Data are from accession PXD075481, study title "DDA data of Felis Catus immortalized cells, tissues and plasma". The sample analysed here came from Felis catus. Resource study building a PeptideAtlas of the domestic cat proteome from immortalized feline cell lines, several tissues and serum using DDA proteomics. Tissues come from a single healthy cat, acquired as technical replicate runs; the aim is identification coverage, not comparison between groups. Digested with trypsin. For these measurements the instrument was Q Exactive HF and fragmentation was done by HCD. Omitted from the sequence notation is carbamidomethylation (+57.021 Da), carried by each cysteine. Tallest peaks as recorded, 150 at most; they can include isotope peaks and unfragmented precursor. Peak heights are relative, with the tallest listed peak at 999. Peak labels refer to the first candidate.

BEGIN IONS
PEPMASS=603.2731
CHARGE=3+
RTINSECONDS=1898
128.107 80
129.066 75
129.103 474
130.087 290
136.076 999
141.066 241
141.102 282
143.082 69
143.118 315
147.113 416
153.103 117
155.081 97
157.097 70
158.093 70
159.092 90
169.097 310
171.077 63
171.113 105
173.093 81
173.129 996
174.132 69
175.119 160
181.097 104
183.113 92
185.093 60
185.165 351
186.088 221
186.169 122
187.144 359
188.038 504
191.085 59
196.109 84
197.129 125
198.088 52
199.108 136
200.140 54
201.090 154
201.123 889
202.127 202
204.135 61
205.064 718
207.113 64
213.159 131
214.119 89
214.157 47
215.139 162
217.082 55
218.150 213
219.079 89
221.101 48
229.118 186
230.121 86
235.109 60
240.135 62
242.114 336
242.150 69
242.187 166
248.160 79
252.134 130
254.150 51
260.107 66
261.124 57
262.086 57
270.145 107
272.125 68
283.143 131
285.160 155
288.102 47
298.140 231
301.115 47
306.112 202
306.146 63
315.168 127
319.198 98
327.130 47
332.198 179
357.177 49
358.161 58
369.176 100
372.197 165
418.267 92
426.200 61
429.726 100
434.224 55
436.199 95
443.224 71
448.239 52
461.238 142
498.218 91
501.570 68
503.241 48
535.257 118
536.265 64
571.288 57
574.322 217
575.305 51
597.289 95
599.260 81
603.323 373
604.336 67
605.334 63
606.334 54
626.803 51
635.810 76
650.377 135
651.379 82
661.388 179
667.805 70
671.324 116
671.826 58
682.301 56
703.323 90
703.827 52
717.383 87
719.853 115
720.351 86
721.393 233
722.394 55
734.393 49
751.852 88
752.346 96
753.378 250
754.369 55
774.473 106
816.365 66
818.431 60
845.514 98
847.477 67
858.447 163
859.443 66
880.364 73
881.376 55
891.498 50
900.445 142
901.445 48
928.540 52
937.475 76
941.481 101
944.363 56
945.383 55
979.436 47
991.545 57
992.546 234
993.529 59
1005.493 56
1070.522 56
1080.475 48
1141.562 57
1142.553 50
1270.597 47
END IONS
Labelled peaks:
ion	m/z
y1-H2O	129.103
y1-NH3	130.087
b2-CH4SO	141.066
y1	147.113
y2-H2O	200.140
y2-NH3	201.123
y2-NH3 M+1	202.127
b2	205.064
y2	218.150
b3-CH4SO	242.114
TPA-H2O internal	252.134
TPA internal	270.145
AEA internal	272.125
b3-H2O	288.102
PAE internal	298.140
b3	306.112
y3-NH3	315.168
y3	332.198
LEN internal	357.177
PAEA internal	369.176
y7^2	429.726
y4-H2O	443.224
y4	461.238
PAEAE internal	498.218
y13^3	501.570
y8^2	503.241
y5	574.322
y11-CH4SO^2	635.810
y11^2	667.805
y12-CH4SO^2	671.324
y12-CH4SO^2 M+1	671.826
y12^2	703.323
y12^2 M+1	703.827
y13-CH4SO^2	719.853
y13-CH4SO^2 M+1	720.351
y6	721.393
y6 M+1	722.394
y13^2	751.852
y7	858.447
y7 M+1	859.443
y8-CH4SO	941.481
y8	1005.493
y9-CH4SO	1070.522
y10-CH4SO	1141.562
Best hit: GM(ox)TPAEAEM(ox)HFLENAK
Estimated confidence: firm
Not ruled out: -
Elemental formula: C76H118N20O27S2; Calculated mass: 1806.7917 Da; Precursor error: +3.2 ppm; Bond coverage: 12 of 15; Source protein: FERM domain-containing protein (EPB41L3, A0ABI7W948)
Probably mixed in: TLM(ox)ALGSVAVTK, 2+, precursor 603.84. Ions: b2 215.139, y2 248.160, y4 418.267, y7 661.388, y8 774.473, y9 845.514, y10 992.546